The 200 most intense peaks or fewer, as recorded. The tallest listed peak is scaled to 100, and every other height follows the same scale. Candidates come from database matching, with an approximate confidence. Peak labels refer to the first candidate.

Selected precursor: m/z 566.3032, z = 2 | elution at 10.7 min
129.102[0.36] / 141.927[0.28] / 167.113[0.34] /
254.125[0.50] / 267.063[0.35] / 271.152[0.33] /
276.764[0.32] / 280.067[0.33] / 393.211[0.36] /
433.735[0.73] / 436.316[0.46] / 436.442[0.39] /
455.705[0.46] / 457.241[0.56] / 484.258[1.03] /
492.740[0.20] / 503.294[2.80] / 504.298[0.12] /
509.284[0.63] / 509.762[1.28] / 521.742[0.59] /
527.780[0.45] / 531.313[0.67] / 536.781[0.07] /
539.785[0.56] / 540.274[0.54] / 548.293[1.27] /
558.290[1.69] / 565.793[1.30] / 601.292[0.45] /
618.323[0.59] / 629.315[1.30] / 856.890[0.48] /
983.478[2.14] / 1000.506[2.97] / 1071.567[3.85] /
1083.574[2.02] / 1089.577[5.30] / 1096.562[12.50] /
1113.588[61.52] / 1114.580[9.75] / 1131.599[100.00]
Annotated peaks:
y4: 503.29
y5 +D: 618.32
y8²⁺ +RSR: 509.28
b2 +NR: 271.15
b5 +SRD: 629.32
b6²⁺ +R: 393.21
b7²⁺ +Q: 457.24
b8 +S: 1000.51
y5-NH3: 601.29
b2-NH3: 254.13
b8-NH3: 983.48
parent: 1131.60
y4 13C: 504.30
Assignment: NRSRDRQSL
ID confidence: 0.90
Elemental formula: C43H78N20O16; Theoretical neutral mass: 1130.5905 Da; Precursor mass error: +1.2 ppm; Explained intensity: 51%; Source protein: A-kinase anchor protein 13 (AKAP13, Q12802); Location: 1500-1508; Species: Homo sapiens; Stretches of unproven order: S3-R4

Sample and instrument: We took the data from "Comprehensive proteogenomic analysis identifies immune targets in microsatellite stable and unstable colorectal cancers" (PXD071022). Origin (species): Homo sapiens. Sample details: material: primary tumor tissue (colon); clinical group: colorectal adenocarcinoma; extract: HLA class I peptides (W6/32 immunoprecipitation). Which protease was used? None; the peptides were measured undigested. Run on Orbitrap Ascend.